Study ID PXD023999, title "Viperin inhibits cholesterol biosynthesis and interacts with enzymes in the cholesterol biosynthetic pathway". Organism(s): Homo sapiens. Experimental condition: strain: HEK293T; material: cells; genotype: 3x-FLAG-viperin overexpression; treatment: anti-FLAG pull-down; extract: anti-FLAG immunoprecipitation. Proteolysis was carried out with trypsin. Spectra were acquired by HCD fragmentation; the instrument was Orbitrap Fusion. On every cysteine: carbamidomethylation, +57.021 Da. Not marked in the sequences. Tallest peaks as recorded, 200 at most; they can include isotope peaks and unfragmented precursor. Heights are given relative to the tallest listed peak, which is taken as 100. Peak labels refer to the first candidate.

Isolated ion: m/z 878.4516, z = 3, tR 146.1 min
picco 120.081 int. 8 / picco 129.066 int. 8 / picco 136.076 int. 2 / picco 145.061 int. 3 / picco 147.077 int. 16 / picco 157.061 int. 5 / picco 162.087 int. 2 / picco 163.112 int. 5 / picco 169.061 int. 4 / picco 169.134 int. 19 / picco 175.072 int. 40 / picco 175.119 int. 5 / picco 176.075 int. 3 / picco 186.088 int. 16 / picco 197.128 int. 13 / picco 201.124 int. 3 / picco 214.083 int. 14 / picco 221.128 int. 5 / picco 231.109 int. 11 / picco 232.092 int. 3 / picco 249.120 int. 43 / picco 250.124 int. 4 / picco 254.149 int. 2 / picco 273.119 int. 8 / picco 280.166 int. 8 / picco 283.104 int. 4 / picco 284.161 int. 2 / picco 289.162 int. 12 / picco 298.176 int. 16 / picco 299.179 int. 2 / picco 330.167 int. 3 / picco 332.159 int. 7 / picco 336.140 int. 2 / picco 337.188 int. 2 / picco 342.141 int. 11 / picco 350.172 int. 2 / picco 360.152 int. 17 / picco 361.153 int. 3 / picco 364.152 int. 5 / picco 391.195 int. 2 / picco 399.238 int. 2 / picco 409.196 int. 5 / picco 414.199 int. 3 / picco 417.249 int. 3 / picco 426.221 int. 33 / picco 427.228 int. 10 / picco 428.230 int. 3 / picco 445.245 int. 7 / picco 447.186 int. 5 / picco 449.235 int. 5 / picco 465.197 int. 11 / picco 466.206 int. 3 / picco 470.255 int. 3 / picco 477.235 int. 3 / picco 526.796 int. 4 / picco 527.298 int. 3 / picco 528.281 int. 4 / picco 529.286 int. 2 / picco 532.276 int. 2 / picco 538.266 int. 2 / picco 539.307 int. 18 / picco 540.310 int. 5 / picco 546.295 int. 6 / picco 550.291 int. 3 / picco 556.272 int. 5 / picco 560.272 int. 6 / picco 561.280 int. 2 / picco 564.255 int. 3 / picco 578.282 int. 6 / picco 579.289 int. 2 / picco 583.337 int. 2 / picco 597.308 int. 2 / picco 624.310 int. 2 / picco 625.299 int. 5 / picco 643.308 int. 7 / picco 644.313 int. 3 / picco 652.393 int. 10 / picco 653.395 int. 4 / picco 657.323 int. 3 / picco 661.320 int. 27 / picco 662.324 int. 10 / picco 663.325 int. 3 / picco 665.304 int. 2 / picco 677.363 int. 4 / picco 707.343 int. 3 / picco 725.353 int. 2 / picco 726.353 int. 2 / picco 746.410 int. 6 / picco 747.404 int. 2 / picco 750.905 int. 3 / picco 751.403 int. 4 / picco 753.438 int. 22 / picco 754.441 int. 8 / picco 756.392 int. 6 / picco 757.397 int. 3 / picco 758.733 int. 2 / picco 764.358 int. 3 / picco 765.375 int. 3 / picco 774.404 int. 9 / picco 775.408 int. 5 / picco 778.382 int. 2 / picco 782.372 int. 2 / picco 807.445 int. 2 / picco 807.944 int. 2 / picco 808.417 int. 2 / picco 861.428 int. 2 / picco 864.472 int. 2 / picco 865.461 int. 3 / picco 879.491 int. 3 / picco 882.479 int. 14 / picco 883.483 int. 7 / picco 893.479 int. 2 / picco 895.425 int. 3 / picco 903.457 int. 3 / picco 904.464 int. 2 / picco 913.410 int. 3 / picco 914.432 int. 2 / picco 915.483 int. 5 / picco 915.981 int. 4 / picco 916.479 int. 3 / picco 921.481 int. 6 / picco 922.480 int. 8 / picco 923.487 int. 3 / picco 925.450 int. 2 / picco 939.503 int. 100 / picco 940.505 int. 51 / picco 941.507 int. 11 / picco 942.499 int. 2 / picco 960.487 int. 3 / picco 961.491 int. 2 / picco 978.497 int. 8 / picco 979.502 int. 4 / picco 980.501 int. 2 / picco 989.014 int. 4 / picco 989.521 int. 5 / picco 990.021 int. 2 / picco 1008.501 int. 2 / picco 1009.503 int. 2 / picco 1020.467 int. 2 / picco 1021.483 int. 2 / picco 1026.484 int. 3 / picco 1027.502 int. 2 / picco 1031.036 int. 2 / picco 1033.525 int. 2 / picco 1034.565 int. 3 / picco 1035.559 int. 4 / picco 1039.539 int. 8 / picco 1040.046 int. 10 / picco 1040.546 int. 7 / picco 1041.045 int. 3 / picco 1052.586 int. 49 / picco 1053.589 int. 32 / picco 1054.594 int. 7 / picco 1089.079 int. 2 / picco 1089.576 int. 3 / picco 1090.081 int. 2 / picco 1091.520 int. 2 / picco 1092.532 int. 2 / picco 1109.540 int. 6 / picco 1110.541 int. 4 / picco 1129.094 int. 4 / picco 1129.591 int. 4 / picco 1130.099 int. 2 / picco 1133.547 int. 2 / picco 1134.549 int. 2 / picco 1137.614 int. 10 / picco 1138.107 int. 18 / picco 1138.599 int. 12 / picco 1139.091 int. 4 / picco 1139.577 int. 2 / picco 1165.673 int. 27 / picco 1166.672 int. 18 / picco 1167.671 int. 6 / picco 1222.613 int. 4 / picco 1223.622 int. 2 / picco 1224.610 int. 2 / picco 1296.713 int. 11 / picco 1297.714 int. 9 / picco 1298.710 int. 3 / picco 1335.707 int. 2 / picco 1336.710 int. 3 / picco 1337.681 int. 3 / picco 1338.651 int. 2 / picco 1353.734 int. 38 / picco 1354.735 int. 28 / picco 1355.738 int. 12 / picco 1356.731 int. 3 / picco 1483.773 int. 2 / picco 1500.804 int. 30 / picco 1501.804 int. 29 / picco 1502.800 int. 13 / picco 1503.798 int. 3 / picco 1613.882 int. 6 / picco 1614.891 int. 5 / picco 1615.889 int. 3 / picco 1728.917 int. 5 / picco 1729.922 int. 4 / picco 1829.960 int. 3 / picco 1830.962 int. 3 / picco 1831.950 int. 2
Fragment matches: 175.119 [y1 +R] | 289.162 [y2 +N] | 426.221 [y3 +H] | 539.307 [y4 +I] | 652.393 [y5 +L] | 753.438 [y6 +T] | 882.479 [y7 +E] | 939.503 [y8 +G] | 470.255 [y8++] | 1052.586 [y9 +I] | 526.796 [y9++] | 1165.673 [y10 +L] | 583.337 [y10++] | 1296.713 [y11 +M] | 1353.734 [y12 +G] | 1500.804 [y13 +F] | 750.905 [y13++] | 1613.882 [y14 +I] | 807.445 [y14++] | 1728.917 [y15 +D] | 1829.960 [y16 +T] | 915.483 [y16++] | 989.014 [y17++ +F] | 1039.539 [y18++ +T] | 1089.079 [y19++ +V] | 175.072 [b2 +SS] | 232.092 [b3 +G] | 360.152 [b4 +Q] | 556.272 [b6 +PV] | 657.323 [b7 +T] | 1020.467 [b10 +FTD] | 1133.547 [b11 +I] | 409.196 [y3-NH3] | 864.472 [y7-H2O] | 865.461 [y7-NH3] | 922.480 [y8-NH3] | 1035.559 [y9-NH3] | 1336.710 [y12-NH3] | 1483.773 [y13-NH3] | 1031.036 [y18-NH3++] | 1129.094 [y20-NH3++] | 157.061 [b2-H2O] | 214.083 [b3-H2O] | 342.141 [b4-H2O] | 538.266 [b6-H2O] | 147.077 [a2] | 332.159 [a4] | 528.281 [a6] | 145.061 [int SG] | 169.134 [int PV-CO] | 186.088 [int GQ] | 197.128 [int PV] | 201.124 [int VT] | 273.119 [int SGQ] | 280.166 [int PVT-H2O] | 298.176 [int PVT] | 330.167 [int TDI] | 336.140 [int FGM] | 350.172 [int TFT] | 364.152 [int FTD] | 445.245 [int PVTF] | 465.197 [int TFTD] | 477.235 [int FTDI] | 546.295 [int PVTFT] | 661.320 [int PVTFTD] | 120.081 [F immonium] | 176.075 [b2 iso1] | 299.179 [int PVT iso1] | 361.153 [b4 iso1] | 427.228 [y3 iso1] | 428.230 [y3 iso2] | 527.298 [y9++ iso1] | 529.286 [a6 iso1] | 540.310 [y4 iso1] | 653.395 [y5 iso1] | 662.324 [int PVTFTD iso1] | 663.325 [int PVTFTD iso2] | 751.403 [y13++ iso1] | 754.441 [y6 iso1] | 807.944 [y14++ iso1] | 883.483 [y7 iso1] | 915.981 [y16++ iso1] | 916.479 [y16++ iso2] | 923.487 [y8-NH3 iso1] | 940.505 [y8 iso1] | 941.507 [y8 iso2] | 989.521 [y17++ iso1] | 990.021 [y17++ iso2] | 1040.046 [y18++ iso1] | 1040.546 [y18++ iso2] | 1041.045 [y18++ iso3] | 1053.589 [y9 iso1] | 1054.594 [y9 iso2] | 1089.576 [y19++ iso1] | 1090.081 [y19++ iso2] | 1129.591 [y20-NH3++ iso1] | 1130.099 [y20-NH3++ iso2] | 1134.549 [b11 iso1] | 1166.672 [y10 iso1] | 1167.671 [y10 iso2] | 1297.714 [y11 iso1] | 1298.710 [y11 iso2] | 1354.735 [y12 iso1] | 1355.738 [y12 iso2] | 1356.731 [y12 iso3] | 1501.804 [y13 iso1] | 1502.800 [y13 iso2] | 1503.798 [y13 iso3] | 1614.891 [y14 iso1] | 1615.889 [y14 iso2] | 1729.922 [y15 iso1] | 1830.962 [y16 iso1]
Interpretation: SSGQPVTFTDIFGMLIGETLIHNR, probability 99%
Molecular formula: C117H185N31O36S
Calculated mass: 2632.3319 Da
Source protein: Cytosolic phospholipase A2 (PLA2G4A, P47712)
Order not fixed by the main ion series: none